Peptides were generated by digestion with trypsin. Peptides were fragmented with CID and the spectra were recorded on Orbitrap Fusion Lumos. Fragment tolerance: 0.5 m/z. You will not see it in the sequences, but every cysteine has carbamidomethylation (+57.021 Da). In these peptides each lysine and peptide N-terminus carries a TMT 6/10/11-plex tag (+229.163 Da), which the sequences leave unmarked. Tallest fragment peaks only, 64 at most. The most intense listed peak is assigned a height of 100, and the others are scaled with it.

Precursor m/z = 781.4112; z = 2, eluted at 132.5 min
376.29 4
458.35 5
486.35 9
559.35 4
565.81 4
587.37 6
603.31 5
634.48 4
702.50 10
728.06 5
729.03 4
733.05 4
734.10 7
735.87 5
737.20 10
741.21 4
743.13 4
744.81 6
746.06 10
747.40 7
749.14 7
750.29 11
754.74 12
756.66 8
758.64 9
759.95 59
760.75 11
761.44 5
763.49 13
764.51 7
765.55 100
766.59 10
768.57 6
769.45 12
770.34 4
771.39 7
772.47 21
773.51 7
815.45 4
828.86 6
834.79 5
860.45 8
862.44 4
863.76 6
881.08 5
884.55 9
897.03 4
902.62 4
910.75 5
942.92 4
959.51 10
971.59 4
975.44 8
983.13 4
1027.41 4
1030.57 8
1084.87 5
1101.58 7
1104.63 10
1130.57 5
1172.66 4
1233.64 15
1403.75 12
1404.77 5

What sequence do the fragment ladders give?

The neutral mass is 1560.808 Da for the 2+ precursor at m/z 781.4112.

y series, read from the C-terminus, starting from water plus a proton (19.018):
y? 603.31: +584.29 = residues left unassigned
y? 702.50: +99.19 = V
y? 815.45: +112.95 = L/I
y? 975.44: +159.99 = C(+57.02)
y? 1104.63: +129.19 = E
y? 1233.64: +129.01 = E
Mass difference, last y ion to MH+: 328.18 = V with the terminal +229.16

b series, N-terminal residue first, counted from a proton (1.007):
b2 458.35: +457.34 = possibly D + L/I, or E + V, or M + P, or N + N, after taking off the terminal +229.16
b3 587.37: +129.02 = E
b4 747.40: +160.03 = C(+57.02)
b5 860.45: +113.05 = L/I
b6 959.51: +99.06 = V
b7 1030.57: +71.06 = A
b8 1101.58: +71.01 = A
b9 1172.66: +71.08 = A
Step from the final b ion to the whole peptide (MH+ - H2O): 371.14 = residues left unassigned

These steps get as far as VEECLVAAA(371.14 Da), leaving the gaps open. I and L are not distinguished.

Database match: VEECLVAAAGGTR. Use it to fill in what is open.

371.14 = GGTR (calculated 371.192)
Its calculated mass is 1560.813 Da, and the precursor gives 1560.808.

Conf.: 99%
Peak labels:
458.35,b2
559.35,a3
587.37,b3
603.31,y7
702.50,y8
747.40,b4
772.47,precursor-H2O++
815.45,y9
860.45,b5
959.51,b6
975.44,y10
1030.57,b7
1101.58,b8
1104.63,y11
1172.66,b9
1233.64,y12